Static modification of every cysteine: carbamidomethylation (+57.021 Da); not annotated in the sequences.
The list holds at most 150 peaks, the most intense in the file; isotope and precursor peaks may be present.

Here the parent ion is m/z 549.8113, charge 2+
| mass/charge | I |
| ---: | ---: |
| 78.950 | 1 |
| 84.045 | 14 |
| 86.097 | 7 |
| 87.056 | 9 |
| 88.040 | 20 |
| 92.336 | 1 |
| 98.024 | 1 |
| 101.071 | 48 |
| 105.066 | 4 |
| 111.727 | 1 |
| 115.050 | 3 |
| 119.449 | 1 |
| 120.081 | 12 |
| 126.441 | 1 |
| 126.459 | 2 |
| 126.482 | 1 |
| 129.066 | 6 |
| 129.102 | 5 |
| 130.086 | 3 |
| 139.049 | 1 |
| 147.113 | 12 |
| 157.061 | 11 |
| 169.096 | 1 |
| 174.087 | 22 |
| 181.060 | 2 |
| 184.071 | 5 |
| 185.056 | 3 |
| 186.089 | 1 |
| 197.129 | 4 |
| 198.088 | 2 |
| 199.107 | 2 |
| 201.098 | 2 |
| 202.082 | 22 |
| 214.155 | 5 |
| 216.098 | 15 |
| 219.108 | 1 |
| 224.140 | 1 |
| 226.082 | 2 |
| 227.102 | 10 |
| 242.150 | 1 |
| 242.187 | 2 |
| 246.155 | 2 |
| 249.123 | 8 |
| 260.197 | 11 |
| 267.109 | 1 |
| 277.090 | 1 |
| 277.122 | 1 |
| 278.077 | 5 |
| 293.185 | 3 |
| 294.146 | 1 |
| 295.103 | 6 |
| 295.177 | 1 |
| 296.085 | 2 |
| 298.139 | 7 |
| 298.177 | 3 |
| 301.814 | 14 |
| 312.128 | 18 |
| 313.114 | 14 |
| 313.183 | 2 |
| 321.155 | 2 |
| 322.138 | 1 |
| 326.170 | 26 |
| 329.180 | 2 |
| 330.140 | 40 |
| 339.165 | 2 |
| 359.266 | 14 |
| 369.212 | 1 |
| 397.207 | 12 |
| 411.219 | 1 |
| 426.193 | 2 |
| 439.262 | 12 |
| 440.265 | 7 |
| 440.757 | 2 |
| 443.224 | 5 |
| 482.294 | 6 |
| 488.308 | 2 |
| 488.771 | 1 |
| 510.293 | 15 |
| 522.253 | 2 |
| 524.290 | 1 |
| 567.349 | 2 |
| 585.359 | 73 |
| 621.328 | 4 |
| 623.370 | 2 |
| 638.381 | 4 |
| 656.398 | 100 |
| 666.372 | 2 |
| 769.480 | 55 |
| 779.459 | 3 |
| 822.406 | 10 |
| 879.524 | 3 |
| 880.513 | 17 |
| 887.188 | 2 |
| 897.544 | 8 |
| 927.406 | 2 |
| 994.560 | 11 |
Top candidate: NSQIAPEVLK - 99%
PTMs: none; Molecular formula: C48H83N13O16; Theoretical neutral mass: 1097.6081 Da; Share of listed intensity explained: 75%; Protein: Citrate synthase (SMACR_05990, A0A8S8ZT26); Position in protein: 386-395; Precursor neutral mass: 1097.608 Da
Ion assignments: immonium E-H2O 84.05, immonium L/I 86.10, a1 87.06, immonium Q 101.07, y1-H2O 129.10, y1-NH3 130.09, y1 147.11, internal AP 169.10, a2 174.09, b2-H2O 184.07, b2-NH3 185.06, internal SQ-H2O 198.09, internal PE-CO 199.11, b2 202.08, internal QI-CO 214.16, internal SQ 216.10, internal PE 227.10, internal QI 242.15, y2-H2O 242.19, y2 260.20, y5++ 293.19, internal APE 298.14, b3-H2O 312.13, b3-NH3 313.11, internal PEV 326.17, internal SQI 329.18, b3 330.14, y3 359.27, internal APEV 397.21, b4-NH3 426.19, y8-NH3++ 440.76, b4 443.22, y4 488.31, y5-H2O 567.35, y5 585.36, y6-H2O 638.38, y6 656.40, y7 769.48, b8-NH3 822.41, y8-H2O 879.52, y8-NH3 880.51, y8 897.54

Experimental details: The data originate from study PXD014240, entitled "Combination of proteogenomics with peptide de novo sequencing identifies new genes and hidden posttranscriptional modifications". The specimen is from Sordaria macrospora. Sample details: strain: R19027 (wild type); genotype: wild type; genome: PRJNA391581; material: mycelium; time: 7 days; medium: BMM liquid medium; method: trypsin digestion, pH 8. The sample was digested using trypsin.